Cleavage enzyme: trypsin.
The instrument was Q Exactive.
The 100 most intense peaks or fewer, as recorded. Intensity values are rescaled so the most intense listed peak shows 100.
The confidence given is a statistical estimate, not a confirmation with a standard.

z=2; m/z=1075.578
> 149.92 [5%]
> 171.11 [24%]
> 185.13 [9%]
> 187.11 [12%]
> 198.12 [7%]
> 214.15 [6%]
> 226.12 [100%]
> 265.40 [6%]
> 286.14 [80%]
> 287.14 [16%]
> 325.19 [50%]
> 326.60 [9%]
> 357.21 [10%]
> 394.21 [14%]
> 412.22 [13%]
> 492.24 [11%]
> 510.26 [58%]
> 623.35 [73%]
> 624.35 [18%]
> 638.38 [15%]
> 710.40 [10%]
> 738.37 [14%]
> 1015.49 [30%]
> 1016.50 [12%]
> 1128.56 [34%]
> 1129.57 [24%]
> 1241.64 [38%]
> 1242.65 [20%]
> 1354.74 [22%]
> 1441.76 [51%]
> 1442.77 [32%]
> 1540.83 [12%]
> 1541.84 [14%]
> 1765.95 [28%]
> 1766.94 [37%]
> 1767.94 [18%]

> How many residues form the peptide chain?
19 residues.

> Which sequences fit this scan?
GLDVPQVSLIINYDLPNNR(+10) (0.99)

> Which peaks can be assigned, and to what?
171.11 (b2) | 185.13 (y1) | 187.11 (int. VS) | 198.12 (int. PQ-CO) | 226.12 (int. PQ) | 286.14 (b3) | 287.14 (b3 iso1) | 325.19 (int. VPQ) | 412.22 (int. PQVS) | 510.26 (y4) | 623.35 (y5) | 624.35 (y5 iso1) | 638.38 (int. PQVSLI) | 738.37 (y6) | 1015.49 (y8) | 1016.50 (y8 iso1) | 1128.56 (y9) | 1129.57 (y9 iso1) | 1241.64 (y10) | 1242.65 (y10 iso1) | 1354.74 (y11) | 1441.76 (y12) | 1442.77 (y12 iso1) | 1540.83 (y13) | 1765.95 (y15) | 1766.94 (y15 iso1) | 1767.94 (y15 iso2)

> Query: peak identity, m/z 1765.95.
m/z 1765.95: y15, the last 15 residues (PQVSLIINYDLPNNR), charge 1+.

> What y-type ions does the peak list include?
y1, y4, y5, y6, y8, y9, y10, y11, y12, y13 and y15.

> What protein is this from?
Eukaryotic initiation factor 4A-III (EIF4A3, P38919), residues 340 to 358.

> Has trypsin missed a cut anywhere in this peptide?
It has none.